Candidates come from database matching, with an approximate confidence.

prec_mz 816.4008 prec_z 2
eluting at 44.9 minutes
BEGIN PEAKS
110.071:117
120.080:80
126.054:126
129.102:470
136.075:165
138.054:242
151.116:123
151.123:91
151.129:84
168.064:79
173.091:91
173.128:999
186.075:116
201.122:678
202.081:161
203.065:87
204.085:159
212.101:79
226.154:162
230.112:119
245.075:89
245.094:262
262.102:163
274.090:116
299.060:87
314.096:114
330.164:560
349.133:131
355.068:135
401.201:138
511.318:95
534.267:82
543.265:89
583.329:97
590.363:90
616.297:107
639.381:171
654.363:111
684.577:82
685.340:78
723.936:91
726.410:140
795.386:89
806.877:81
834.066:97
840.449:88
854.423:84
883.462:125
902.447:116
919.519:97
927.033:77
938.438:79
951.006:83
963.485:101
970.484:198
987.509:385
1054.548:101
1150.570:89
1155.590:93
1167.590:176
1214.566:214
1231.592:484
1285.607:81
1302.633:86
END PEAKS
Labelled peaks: int. AT = 173.091, a2 = 173.128, b2 = 201.122, int. SN = 202.081, int. TQ-H2O = 212.101, int. PK = 226.154, int. TQ = 230.112, y2-NH3 = 245.075, int. PM[Oxidation] = 245.094, y2 = 262.102, b3 = 330.164, y3 = 349.133, b4 = 401.201, int. PKLAT = 511.318, y11++ = 616.297, int. PKLATQ = 639.381, int. PM[Oxidation]PKLA = 654.363, b9-CH4SO = 919.519, y9-NH3 = 970.484, y9 = 987.509, b10 = 1054.548, y11-CH4SO = 1167.590, y11-NH3 = 1214.566, y11 = 1231.592, y12-NH3 = 1285.607, y12 = 1302.633
Call: TVEAPM[Oxidation]PKLATQSNE
Match probability: 99%
Elemental formula: C68H114N18O26S | Monoisotopic mass: 1630.7872 Da | Error: -0.1 ppm | Intensity explained: 58% | Order not shown by the fragments: T1-V2, P5-M6, P7-A10, T11-Q12, N14-E15

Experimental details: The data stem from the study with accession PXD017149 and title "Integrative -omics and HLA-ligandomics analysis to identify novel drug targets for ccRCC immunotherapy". This one is from Homo sapiens. Experimental condition: material: tumor tissue; clinical group: clear cell renal cell carcinoma; extract: HLA class II peptides (Tü39 and L243 immunoprecipitation). No protease step here; the peptides were measured undigested. Acquisition: HCD on LTQ Orbitrap.